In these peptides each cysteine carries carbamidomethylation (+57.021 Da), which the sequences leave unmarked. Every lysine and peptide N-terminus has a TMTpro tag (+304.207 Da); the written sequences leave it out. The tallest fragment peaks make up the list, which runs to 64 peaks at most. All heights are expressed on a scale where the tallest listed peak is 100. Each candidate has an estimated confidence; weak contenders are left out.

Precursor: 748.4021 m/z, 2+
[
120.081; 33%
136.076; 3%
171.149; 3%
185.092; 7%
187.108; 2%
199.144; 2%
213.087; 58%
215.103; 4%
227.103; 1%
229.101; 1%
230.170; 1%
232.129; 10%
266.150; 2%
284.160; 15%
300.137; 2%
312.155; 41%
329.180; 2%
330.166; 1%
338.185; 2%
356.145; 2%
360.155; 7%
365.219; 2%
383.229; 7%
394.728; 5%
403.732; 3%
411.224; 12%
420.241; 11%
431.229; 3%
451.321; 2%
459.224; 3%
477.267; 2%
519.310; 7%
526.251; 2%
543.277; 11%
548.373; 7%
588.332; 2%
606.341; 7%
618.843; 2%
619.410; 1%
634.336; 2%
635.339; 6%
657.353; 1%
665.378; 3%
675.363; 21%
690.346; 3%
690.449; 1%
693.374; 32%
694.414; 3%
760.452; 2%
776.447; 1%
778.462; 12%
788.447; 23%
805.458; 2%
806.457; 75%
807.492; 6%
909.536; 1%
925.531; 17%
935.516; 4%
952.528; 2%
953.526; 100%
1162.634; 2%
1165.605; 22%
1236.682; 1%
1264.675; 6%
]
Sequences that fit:
  DVSSLFPDVVN, firm, 99%
Modified residues: only the fixed ones; Theoretical neutral mass: 1494.7891 Da; Intensity explained: 85%; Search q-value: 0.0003; Source protein: AP-2 complex subunit beta (Ap2b1, Q9DBG3); Position in protein: 46-56; Precursor neutral mass: 1494.790 Da
Assigned peaks: b6 = 953.526 | b5 = 806.457 | internal PD = 213.087 | internal PDV = 312.155 | immonium F = 120.081 | b4 = 693.374 | b5-H2O = 788.447 | b8 = 1165.605 | b4-H2O = 675.363 | a6 = 925.531 | a5 = 778.462 | internal PDVV = 411.224 | y5 = 543.277 | b1 = 420.241 | y2 = 232.129 | b3 = 606.341 | internal FPD = 360.155 | b2 = 519.310 | internal PD-CO = 185.092 | b9 = 1264.675 | y2-NH3 = 215.103 | b6-H2O = 935.516 | a4 = 665.378 | internal VV-CO = 171.149 | internal FPDV = 459.224 | y6 = 690.346 | internal VV = 199.144 | b3-H2O = 588.332 | y5-NH3 = 526.251 | internal VS = 187.108 | a9 = 1236.682

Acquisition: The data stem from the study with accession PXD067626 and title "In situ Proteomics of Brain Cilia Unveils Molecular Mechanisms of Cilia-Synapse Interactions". Species of origin: Mus musculus. Experimental condition: extract: streptavidin-enriched biotinylated proteins; fraction: fraction 5. The digestion used trypsin. Peptide fragmentation: HCD.